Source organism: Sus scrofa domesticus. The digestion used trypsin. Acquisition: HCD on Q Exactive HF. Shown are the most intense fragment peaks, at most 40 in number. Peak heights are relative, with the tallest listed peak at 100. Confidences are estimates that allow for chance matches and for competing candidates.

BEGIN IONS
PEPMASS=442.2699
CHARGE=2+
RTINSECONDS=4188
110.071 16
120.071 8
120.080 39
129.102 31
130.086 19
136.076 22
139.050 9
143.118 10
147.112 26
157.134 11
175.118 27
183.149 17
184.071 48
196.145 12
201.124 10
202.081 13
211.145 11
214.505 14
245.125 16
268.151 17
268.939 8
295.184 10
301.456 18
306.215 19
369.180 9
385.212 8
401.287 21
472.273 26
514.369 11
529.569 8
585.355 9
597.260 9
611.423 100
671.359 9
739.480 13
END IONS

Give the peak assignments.
175.118 y1
401.287 y3
514.369 y4
611.423 y5
306.215 y5²⁺
739.480 y7
202.081 b3
184.071 b3-H2O

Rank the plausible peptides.
GSGAPILLR
Confidence in the match: near certain, 99%

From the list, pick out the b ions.
b3.